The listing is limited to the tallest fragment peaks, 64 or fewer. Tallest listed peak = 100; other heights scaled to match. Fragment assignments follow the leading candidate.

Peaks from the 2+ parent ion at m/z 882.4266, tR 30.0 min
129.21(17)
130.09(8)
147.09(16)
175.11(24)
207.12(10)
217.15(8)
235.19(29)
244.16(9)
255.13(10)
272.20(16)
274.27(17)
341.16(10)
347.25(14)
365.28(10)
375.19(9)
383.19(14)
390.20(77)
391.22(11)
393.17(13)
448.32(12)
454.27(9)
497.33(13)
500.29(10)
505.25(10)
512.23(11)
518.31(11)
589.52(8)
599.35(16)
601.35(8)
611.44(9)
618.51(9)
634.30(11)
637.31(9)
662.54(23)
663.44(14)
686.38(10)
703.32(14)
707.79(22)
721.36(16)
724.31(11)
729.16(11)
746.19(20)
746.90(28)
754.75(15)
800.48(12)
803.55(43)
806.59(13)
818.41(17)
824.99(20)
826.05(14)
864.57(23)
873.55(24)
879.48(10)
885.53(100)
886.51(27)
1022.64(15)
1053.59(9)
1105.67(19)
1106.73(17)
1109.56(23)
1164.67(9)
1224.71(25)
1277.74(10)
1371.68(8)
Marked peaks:
175.11: y1
244.16: y2-H2O
365.28: a4
375.19: b4-H2O
390.20: y4
391.22: y4 M+1
393.17: b4
505.25: y5
512.23: a5
601.35: y6-NH3
637.31: b6-H2O
686.38: y13²⁺
724.31: b7-H2O
803.55: y15²⁺
873.55: parent-H2O²⁺
879.48: b8
885.53: y9
886.51: y9 M+1
1022.64: y10
1109.56: y11
1224.71: y12
1371.68: y13
Proposed peptide: ASPHFDSHPAVIDGASR (firm)
PTMs: none
Precursor mass error: -0.0 ppm
Explained intensity: 45%
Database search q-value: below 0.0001
Order taken from the database: A1-S2, P3-H4, P9-I12, G14-S16

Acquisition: The sample comes from Mycolicibacterium smegmatis. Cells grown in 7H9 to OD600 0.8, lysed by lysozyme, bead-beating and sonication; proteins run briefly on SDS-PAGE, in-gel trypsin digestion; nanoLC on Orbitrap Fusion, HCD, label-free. Sample conditions: material: whole cells; medium: Middlebrook 7H9; time: mid-exponential phase (OD600 0.8); genotype: wild type. Enzyme used for proteolysis: trypsin. The mass spectrometer used for acquisition was Orbitrap Fusion. Expect fragment mass errors of up to 0.5 m/z.